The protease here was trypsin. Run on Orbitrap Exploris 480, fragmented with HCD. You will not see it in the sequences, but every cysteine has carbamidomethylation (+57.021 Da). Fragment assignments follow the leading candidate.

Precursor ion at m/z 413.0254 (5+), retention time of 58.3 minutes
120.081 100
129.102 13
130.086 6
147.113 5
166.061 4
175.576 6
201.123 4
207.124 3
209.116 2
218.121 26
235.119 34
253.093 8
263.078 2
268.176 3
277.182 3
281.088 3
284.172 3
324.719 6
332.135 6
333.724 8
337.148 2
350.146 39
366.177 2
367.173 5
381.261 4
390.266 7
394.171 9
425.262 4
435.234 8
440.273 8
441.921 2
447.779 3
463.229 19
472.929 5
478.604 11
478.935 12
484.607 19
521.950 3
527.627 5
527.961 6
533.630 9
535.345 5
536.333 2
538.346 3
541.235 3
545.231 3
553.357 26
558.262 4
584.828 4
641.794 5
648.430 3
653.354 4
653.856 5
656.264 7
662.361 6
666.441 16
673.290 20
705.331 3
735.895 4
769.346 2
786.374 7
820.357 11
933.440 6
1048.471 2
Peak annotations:
  120.08 F immonium
  350.15 b3
  235.12 b2
  553.36 y4
  463.23 b4
  484.61 y12+++
  666.44 y5
  129.10 y1-H2O
  533.63 y13+++
  253.09 internal-HD
  333.72 y5++
  440.27 y3
  435.23 a4
  390.27 y6++
  175.58 b3++
  130.09 y1-NH3
  332.14 b3-H2O
  147.11 y1
  535.35 y4-H2O
  641.79 b11++
  447.78 y7++
  207.12 a2
  284.17 y2
  277.18 y4++
  366.18 internal-HDI
  441.92 y11+++
  536.33 y4-NH3
Suggested sequence: PHDIFQRTGDDLLIRHK
Chance of being right: 90%
Elemental formula: C91H145N29O26; Mass error: -0.5 ppm; Share of listed intensity explained: 63%; Neutral mass: 2060.091 Da